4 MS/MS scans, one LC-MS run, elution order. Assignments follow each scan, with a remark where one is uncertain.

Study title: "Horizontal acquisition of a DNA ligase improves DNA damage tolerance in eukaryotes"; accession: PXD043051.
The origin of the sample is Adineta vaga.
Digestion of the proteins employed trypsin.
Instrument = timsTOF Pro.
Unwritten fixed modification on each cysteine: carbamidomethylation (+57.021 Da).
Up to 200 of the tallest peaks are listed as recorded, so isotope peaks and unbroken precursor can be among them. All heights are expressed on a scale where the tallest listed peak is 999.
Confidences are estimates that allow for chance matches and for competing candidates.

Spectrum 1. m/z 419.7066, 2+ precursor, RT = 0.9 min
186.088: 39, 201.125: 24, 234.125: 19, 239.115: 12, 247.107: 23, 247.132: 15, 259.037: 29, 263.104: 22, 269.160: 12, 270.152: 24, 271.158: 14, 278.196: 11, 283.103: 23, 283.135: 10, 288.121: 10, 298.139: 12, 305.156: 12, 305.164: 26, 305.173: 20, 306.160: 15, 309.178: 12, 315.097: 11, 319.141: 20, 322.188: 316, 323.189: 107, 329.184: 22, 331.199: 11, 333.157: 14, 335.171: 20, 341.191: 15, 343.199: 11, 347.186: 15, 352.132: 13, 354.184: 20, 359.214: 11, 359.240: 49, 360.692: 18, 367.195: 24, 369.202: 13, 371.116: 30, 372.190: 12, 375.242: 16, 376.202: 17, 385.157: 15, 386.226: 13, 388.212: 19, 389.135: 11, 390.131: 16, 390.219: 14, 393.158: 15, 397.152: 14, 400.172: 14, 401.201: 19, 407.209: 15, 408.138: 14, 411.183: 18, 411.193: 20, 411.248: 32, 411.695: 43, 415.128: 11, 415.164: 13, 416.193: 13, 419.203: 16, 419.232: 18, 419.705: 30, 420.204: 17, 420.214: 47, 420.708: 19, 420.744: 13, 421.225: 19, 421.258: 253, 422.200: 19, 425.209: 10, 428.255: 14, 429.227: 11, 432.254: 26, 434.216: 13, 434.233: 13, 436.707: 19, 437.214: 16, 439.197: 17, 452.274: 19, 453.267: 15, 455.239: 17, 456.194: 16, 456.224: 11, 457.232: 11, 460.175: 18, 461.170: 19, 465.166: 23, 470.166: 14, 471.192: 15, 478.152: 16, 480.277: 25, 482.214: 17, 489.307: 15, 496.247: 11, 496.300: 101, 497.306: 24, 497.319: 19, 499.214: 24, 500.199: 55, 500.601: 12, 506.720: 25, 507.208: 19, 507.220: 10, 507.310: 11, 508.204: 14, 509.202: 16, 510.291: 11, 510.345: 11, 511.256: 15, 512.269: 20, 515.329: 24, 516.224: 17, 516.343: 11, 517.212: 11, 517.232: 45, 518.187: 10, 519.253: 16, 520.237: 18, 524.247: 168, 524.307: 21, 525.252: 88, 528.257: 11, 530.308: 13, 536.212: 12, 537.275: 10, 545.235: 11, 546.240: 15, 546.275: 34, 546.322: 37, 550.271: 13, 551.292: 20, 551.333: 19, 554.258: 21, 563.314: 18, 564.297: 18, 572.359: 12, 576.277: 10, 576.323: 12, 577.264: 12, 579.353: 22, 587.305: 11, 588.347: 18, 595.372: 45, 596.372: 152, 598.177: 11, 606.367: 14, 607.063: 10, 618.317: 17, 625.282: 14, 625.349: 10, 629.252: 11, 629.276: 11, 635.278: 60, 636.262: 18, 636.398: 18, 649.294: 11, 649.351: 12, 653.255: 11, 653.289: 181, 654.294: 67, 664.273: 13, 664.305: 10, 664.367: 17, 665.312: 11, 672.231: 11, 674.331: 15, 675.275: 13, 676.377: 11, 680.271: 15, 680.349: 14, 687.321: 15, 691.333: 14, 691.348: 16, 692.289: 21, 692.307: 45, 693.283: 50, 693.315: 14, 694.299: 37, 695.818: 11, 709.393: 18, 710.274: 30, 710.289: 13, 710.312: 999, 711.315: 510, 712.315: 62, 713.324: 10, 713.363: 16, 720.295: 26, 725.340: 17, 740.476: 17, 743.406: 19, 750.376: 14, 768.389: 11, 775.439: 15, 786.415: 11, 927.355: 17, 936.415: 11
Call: KGESDFR
P(correct): 0.90
Fragment assignments: 263.104 int. DF; 298.139 b_3-NH3; 305.164 y_2-NH3; 322.188 y_2; 323.189 y_2 M+1; 411.193 precursor-NH3^2; 419.203 y_3-H2O; 419.705 precursor^2; 420.204 precursor^2 M+1; 437.214 y_3; 499.214 b_5-H2O; 500.199 b_5-NH3; 517.232 b_5; 524.247 y_4; 525.252 y_4 M+1; 635.278 y_5-H2O; 636.262 y_5-NH3; 653.289 y_5; 654.294 y_5 M+1; 692.307 y_6-H2O; 693.283 y_6-NH3; 693.315 y_6-H2O M+1; 710.312 y_6; 711.315 y_6 M+1; 712.315 y_6 M+2; 713.324 y_6 M+3

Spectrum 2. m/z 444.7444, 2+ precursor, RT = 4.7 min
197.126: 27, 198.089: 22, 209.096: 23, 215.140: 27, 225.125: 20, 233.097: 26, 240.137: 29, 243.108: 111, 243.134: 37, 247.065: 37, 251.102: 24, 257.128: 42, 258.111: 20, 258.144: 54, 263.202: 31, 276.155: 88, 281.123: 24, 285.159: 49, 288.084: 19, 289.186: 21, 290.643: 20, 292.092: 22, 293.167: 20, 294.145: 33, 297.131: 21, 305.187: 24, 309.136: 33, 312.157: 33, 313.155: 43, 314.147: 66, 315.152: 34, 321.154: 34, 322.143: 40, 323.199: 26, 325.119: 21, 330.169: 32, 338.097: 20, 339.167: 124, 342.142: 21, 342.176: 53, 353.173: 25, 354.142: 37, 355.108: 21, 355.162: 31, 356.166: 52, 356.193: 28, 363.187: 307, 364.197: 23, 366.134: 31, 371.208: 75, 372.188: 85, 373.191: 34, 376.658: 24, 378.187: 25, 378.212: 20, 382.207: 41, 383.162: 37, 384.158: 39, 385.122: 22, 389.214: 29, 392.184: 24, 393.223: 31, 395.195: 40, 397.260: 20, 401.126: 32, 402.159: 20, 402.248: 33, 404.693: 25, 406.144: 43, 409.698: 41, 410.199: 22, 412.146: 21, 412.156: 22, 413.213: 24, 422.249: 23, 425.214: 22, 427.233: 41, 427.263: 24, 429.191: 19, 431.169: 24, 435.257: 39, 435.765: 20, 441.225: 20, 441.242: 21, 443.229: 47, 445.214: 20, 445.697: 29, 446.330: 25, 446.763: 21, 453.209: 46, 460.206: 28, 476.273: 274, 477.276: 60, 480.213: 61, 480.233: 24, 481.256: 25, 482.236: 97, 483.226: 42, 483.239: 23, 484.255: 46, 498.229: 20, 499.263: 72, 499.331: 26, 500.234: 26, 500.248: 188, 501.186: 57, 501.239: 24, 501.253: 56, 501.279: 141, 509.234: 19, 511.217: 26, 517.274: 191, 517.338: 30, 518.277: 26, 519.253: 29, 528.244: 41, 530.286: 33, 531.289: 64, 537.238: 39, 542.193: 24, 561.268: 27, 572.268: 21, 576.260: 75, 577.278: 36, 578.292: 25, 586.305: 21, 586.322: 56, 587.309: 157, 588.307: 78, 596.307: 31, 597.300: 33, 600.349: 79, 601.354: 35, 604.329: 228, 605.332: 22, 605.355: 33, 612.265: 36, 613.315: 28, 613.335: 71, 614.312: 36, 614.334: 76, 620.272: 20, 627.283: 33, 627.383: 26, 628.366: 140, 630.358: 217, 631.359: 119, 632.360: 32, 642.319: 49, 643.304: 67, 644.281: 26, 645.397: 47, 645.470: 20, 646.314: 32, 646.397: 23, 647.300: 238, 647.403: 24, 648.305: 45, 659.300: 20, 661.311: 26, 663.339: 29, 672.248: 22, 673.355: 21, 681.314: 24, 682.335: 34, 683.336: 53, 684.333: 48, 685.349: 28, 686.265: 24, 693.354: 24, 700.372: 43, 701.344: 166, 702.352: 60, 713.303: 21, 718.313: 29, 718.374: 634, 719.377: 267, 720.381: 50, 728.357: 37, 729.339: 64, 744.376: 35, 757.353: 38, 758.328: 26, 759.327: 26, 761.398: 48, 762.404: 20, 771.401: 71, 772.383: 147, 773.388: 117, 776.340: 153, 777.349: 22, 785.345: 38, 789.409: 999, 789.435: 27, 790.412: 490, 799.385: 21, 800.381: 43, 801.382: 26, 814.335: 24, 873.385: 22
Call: VANQLSEK
P(correct): 0.95
Fragment assignments: 243.108 int. NQ; 258.144 y_2-H2O; 276.155 y_2; 285.159 b_3; 314.147 int. ANQ; 356.193 int. NQL; 363.187 y_3; 413.213 b_4; 427.233 int. ANQL; 476.273 y_4; 477.276 y_4 M+1; 586.322 y_5-H2O; 587.309 y_5-NH3; 588.307 y_5-NH3 M+1; 596.307 b_6-NH3; 604.329 y_5; 605.332 y_5 M+1; 613.335 b_6; 700.372 y_6-H2O; 701.344 y_6-NH3; 702.352 y_6-NH3 M+1; 718.374 y_6; 719.377 y_6 M+1; 720.381 y_6 M+2; 771.401 y_7-H2O; 772.383 y_7-NH3; 773.388 y_7-NH3 M+1; 789.409 y_7; 790.412 y_7 M+1

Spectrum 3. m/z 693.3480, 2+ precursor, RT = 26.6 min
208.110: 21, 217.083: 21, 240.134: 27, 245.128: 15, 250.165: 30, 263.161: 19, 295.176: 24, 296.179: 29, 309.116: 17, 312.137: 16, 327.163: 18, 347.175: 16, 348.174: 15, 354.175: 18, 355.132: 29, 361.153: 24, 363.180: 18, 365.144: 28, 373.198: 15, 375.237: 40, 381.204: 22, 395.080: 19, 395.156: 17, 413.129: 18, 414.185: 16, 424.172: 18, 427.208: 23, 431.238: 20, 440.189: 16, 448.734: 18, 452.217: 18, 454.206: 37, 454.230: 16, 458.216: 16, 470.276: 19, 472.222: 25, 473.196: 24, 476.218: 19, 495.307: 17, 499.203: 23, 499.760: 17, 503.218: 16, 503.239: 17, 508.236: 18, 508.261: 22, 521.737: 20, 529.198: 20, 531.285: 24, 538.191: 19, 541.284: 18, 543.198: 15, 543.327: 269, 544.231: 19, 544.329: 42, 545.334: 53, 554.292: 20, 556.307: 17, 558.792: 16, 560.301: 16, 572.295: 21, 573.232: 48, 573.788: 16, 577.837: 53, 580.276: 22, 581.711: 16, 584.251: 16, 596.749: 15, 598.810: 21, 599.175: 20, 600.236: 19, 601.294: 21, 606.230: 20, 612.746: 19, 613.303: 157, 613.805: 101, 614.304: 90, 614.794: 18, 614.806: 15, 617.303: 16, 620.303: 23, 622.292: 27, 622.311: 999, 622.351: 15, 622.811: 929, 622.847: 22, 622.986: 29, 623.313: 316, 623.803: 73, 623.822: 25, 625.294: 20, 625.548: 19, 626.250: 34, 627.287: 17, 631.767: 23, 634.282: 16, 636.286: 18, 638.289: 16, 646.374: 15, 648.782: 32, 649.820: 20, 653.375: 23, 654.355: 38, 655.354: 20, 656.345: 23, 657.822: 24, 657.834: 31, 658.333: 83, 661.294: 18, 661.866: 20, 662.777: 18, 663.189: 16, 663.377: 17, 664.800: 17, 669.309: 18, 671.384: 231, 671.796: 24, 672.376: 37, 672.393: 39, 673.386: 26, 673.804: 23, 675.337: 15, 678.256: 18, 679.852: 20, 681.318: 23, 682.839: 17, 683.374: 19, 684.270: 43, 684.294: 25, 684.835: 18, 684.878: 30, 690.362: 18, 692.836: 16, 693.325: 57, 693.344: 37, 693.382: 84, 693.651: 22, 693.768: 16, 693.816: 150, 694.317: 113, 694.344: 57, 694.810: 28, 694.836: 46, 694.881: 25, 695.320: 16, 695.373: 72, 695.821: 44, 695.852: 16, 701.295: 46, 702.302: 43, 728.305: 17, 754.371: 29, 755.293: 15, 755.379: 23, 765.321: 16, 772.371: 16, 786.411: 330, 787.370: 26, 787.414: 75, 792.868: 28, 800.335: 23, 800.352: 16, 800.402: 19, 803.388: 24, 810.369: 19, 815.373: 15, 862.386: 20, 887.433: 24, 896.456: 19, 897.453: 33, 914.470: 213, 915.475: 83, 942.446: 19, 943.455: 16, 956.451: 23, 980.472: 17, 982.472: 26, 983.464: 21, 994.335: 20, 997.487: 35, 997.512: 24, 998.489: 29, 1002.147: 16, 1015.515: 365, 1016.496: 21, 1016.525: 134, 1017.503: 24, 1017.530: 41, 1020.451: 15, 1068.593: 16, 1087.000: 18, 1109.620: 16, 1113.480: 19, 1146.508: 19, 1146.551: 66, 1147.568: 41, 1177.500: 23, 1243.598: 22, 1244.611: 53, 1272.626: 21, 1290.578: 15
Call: unassigned

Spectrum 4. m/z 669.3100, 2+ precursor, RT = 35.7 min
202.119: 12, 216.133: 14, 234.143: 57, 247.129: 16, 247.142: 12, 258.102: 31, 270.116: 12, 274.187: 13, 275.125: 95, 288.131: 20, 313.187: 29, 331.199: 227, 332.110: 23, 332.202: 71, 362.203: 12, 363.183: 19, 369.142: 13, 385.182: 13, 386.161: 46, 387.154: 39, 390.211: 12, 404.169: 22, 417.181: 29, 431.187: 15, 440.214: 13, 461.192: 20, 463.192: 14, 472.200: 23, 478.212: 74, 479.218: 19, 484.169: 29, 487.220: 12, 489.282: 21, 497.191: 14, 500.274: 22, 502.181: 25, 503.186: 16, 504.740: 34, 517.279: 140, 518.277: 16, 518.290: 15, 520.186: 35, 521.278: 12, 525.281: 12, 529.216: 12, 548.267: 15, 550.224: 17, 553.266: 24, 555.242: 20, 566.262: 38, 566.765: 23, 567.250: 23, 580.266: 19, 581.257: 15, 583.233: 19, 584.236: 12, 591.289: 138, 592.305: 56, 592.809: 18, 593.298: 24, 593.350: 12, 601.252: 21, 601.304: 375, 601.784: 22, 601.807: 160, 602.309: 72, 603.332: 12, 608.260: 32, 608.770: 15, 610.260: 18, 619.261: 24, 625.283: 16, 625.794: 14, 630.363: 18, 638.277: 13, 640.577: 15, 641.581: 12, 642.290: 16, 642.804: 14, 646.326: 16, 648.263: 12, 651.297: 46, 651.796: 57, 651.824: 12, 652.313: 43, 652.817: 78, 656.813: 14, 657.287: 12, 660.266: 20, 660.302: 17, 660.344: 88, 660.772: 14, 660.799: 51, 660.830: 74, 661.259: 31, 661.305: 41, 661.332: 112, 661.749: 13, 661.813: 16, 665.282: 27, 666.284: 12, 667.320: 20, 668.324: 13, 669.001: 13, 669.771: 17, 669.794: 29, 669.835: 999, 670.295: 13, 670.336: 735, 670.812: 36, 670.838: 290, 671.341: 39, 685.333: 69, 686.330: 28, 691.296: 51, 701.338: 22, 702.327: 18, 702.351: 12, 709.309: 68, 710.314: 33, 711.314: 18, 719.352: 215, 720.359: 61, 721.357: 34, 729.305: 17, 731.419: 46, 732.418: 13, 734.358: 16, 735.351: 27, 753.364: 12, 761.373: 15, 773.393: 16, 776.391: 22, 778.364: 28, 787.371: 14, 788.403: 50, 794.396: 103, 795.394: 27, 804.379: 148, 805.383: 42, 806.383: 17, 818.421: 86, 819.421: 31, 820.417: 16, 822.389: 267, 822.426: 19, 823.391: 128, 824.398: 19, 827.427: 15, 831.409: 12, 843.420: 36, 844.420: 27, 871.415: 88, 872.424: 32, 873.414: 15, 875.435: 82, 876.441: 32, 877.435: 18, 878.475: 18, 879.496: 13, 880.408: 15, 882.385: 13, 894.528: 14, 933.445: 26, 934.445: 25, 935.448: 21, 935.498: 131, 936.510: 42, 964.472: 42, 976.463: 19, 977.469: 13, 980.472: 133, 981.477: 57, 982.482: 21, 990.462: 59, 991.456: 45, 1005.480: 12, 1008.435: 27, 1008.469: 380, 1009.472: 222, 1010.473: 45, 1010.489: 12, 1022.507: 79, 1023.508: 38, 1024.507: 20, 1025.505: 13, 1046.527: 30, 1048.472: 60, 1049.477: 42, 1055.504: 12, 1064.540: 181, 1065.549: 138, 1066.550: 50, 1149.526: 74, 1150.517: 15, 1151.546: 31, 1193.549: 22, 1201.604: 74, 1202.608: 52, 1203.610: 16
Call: WEFSQGNTNVR
P(correct): 0.90
Fragment assignments: 274.187 y_2; 489.282 y_4; 660.344 y_6; 660.799 precursor-NH3^2; 661.259 b_5-NH3; 661.305 precursor-NH3^2 M+1; 788.403 y_7; 875.435 y_8; 876.441 y_8 M+1; 1005.480 y_9-NH3; 1022.507 y_9; 1023.508 y_9 M+1; 1024.507 y_9 M+2; 1025.505 y_9 M+3; 1151.546 y_10